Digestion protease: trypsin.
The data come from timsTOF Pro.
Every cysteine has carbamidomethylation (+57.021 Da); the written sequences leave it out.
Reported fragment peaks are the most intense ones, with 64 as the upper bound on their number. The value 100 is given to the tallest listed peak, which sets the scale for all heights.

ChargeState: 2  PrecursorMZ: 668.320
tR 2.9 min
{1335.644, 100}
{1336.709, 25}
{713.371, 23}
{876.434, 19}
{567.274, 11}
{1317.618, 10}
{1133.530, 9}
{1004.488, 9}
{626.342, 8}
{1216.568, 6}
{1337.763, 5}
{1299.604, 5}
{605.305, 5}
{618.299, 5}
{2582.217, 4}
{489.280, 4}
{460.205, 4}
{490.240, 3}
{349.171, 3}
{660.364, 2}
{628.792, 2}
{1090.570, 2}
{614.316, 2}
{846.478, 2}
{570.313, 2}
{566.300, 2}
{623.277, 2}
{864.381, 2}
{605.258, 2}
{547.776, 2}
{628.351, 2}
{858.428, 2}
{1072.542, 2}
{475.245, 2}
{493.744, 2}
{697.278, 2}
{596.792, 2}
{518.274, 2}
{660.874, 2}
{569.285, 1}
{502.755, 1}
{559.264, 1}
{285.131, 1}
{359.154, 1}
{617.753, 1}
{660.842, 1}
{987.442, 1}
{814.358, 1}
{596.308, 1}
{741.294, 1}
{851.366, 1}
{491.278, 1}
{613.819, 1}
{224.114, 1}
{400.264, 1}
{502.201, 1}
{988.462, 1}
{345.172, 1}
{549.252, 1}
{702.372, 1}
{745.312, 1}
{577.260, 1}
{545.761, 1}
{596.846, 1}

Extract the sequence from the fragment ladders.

Charge 2+ and m/z 668.320 put the neutral mass of the precursor at 1334.625 Da.

y ions in order from the C-terminus, measured from water plus a proton (19.018):
y? 489.280: +470.262 = a gap (residues unknown)
y? 626.342: +137.062 = H
y? 713.371: +87.029 = S
y? 876.434: +163.063 = Y
y? 1004.488: +128.054 = Q
y? 1133.530: +129.042 = E
Mass difference, last y ion to MH+: 202.10 = tentatively T + T

b series (read from the N-terminus; start 1.007, a proton):
b? 460.205: +459.198 = a gap (residues unknown)
b? 623.277: +163.072 = Y

Result: <202.10>EQYSH<470.262>, incomplete where a mass is shown.

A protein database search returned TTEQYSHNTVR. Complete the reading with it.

202.10 = TT (calculated 202.095)
470.262 = NTVR (calculated 470.260)
Its calculated mass is 1334.621 Da, and the precursor gives 1334.625.

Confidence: firm
Peak labels:
  460.205 b4
  489.280 y4
  493.744 y8-H2O(2+)
  502.755 y8(2+)
  567.274 y9(2+)
  605.258 b5-H2O
  623.277 b5
  626.342 y5
  713.371 y6
  858.428 y7-H2O
  876.434 y7
  1004.488 y8
  1133.530 y9
  1216.568 y10-H2O